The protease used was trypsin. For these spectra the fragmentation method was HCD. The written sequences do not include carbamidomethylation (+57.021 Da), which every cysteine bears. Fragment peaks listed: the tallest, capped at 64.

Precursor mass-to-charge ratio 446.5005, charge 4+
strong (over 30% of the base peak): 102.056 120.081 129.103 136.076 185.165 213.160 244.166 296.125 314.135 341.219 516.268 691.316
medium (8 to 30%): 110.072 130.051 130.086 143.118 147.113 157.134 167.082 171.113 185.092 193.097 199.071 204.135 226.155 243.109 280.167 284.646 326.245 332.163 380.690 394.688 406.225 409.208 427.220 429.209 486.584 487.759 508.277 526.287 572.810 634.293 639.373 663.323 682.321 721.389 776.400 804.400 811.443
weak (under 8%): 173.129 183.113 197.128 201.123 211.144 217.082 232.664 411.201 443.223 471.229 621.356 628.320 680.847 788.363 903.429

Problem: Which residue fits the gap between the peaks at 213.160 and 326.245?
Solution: For a gap of 113.085, the match is leucine or isoleucine (L/I), with residue mass 113.084.

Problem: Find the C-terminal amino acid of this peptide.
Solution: The residue is lysine (K).

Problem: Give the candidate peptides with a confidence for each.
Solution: LVIPSELGYGERGAPPK (prob. 99%)

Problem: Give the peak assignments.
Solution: {"y1": 147.113, "y2": 244.166, "y3": 341.219, "y3²⁺": 171.113, "y8": 811.443, "y8²⁺": 406.225, "y9²⁺": 487.759, "y10²⁺": 516.268, "y11²⁺": 572.810, "y13²⁺": 680.847, "y14³⁺": 486.584, "b2": 213.160, "b3": 326.245, "b6": 639.373, "y1-H2O": 129.103, "y1-NH3": 130.086, "y2-H2O": 226.155, "y12-H2O²⁺": 628.320, "b6-H2O": 621.356, "a2": 185.165, "PS-H2O internal": 167.082, "PS internal": 185.092, "SE-H2O internal": 199.071, "IP internal": 211.144, "SE internal": 217.082, "PSE-H2O internal": 296.125, "PSE internal": 314.135, "IPSE internal": 427.220, "E immonium": 102.056, "Y immonium": 136.076}

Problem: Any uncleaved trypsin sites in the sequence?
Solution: Missed sites: 1, after R12.

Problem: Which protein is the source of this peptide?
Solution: Peptidyl-prolyl cis-trans isomerase FKBP2 (FKBP2, P26885), residues 104 to 120.

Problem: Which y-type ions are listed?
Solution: y1, y2, y3, y8, y9, y10, y11, y13 and y14.

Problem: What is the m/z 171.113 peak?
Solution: The m/z 171.113 peak is y3²⁺, meaning the last 3 residues (PPK), charge 2+.